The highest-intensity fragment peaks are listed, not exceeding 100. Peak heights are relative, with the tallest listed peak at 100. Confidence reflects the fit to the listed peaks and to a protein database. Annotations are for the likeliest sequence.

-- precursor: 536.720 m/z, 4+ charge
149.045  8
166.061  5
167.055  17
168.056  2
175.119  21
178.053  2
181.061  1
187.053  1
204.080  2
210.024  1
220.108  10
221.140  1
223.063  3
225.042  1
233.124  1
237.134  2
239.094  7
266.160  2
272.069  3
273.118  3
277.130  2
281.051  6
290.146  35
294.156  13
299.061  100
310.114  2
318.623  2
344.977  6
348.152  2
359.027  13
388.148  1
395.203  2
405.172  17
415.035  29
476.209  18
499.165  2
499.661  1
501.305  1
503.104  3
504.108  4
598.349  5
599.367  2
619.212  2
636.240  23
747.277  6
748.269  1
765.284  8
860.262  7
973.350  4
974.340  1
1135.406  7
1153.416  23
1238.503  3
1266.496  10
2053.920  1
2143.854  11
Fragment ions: y1 at 175.12 | a2 at 266.16 | y2-NH3 at 273.12 | y2 at 290.15 | b2 at 294.16 | y5-NH3^2 at 310.11 | y5^2 at 318.62 | y3-NH3 at 388.15 | b3 at 395.20 | y3 at 405.17 | y4 at 476.21 | y5-NH3 at 619.21 | y5 at 636.24 | y6-H2O at 747.28 | y6 at 765.28 | b9-H2O at 1135.41 | b9 at 1153.42 | a10 at 1238.50 | b10 at 1266.50 | p at 2143.85
Proposed peptide: [+57.0215]-VHTEC[+57.0215]C[+57.0215]HGDLLEC[+57.0215]ADDR
Confidence: 0.55
Other possibilities: VH[+57.0215]TEC[+57.0215]C[+57.0215]HGDLLEC[+57.0215]ADDR - 0.20
Too few site-determining ions to place the modification firmly.
Measured neutral mass: 2142.851 Da

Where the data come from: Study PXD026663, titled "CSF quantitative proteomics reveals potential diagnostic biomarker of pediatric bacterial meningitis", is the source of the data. Source organism: Homo sapiens. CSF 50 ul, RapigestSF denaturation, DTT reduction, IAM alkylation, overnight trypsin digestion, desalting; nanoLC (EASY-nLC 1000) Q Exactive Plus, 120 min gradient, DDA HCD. Sample details: material: cerebrospinal fluid. The peptides come from proteins digested with trypsin. Fragment peaks have been charge-reduced to 1+ wherever their charge could be determined.